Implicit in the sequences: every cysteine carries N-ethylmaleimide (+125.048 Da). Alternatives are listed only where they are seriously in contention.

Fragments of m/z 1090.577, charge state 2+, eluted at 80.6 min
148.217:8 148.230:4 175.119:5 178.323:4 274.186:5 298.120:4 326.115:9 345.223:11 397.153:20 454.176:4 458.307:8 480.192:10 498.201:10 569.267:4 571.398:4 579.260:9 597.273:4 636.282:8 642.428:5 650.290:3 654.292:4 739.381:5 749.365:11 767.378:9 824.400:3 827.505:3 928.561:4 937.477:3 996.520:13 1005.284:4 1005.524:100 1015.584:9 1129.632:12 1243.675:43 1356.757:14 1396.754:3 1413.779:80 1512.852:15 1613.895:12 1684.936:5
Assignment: GIPCATVGINNSTNAALLAVR
Match confidence: very strong, 99%
Elemental formula: C93H158N28O30S; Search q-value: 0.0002; Precursor neutral mass: 2179.139 Da; Residues whose order the peaks leave open: G1-I2, P3-C4, N14-A15
Interpreted peaks: 175.119 (y1 +R), 274.186 (y2 +V), 345.223 (y3 +A), 458.307 (y4 +L), 571.398 (y5 +L), 642.428 (y6 +A), 827.505 (y8 +NA), 928.561 (y9 +T), 1015.584 (y10 +S), 1129.632 (y11 +N), 1243.675 (y12 +N), 1356.757 (y13 +I), 1413.779 (y14 +G), 1512.852 (y15 +V), 1613.895 (y16 +T), 1684.936 (y17 +A), 1005.524 (y19 2+ +PC), 767.378 (b7), 824.400 (b8 +G), 937.477 (b9 +I), 1396.754 (y14-NH3), 996.520 (y19-H2O 2+), 650.290 (b6-H2O), 749.365 (b7-H2O), 739.381 (a7), 298.120 (int. PC-CO), 326.115 (int. PC), 397.153 (int. PCA), 498.201 (int. PCAT), 597.273 (int. PCATV), 654.292 (int. PCATVG)

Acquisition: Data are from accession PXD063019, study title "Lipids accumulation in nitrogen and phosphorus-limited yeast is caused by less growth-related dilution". The study's record names Yarrowia lipolytica and Rhodotorula toruloides. The sample: strain: IFO0880; material: cells; method: label-free data-dependent acquisition, Orbitrap Fusion Lumos. Enzyme used for proteolysis: trypsin. Peptide fragmentation: HCD.